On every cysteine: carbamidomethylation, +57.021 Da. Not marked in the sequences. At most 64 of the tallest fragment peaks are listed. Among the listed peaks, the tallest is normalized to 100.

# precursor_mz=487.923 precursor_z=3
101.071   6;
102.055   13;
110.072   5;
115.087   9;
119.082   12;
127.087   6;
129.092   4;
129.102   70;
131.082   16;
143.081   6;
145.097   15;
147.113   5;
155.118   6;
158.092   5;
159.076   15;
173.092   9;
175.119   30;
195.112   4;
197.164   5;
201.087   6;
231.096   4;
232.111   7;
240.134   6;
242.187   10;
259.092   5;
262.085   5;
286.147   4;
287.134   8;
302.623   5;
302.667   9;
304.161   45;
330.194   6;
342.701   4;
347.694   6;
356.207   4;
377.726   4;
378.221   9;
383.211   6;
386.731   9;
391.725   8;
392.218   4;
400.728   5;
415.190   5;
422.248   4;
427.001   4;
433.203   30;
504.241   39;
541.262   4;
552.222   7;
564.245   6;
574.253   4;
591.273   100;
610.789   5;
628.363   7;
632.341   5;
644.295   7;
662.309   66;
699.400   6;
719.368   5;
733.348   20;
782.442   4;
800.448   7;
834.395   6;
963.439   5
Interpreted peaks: 175.119 = y1; 304.161 = y2; 433.203 = y3; 504.241 = y4; 591.273 = y5; 662.309 = y6; 733.348 = y7; 834.395 = y8; 963.439 = y9; 610.789 = y11 2+; 242.187 = b2; 628.363 = b5; 800.448 = b7; 400.728 = b7 2+; 158.092 = y1-NH3; 286.147 = y2-H2O; 287.134 = y2-NH3; 415.190 = y3-H2O; 574.253 = y5-NH3; 644.295 = y6-H2O; 356.207 = b6-H2O 2+; 782.442 = b7-H2O; 391.725 = b7-H2O 2+; 392.218 = b7-NH3 2+; 115.087 = int(AA-CO); 131.082 = int(AS-CO); 143.081 = int(AA); 145.097 = int(TA-CO); 159.076 = int(AS); 173.092 = int(TA); 201.087 = int(AE); 231.096 = int(ET); 259.092 = int(EE); 102.055 = E immonium
Candidate peptides: {"KLKEETAASAEER": 0.99}
Backbone bonds with an ion: 10 of 12; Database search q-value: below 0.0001; Order not shown by the fragments: K1-L2, K3-E4

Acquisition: Sample from Echinococcus multilocularis. Experimental condition: material: metacestode vesicle tissue; method: nanoLC C18, Q Exactive, data-dependent label-free. Proteolysis: trypsin. The data were collected using HCD fragmentation.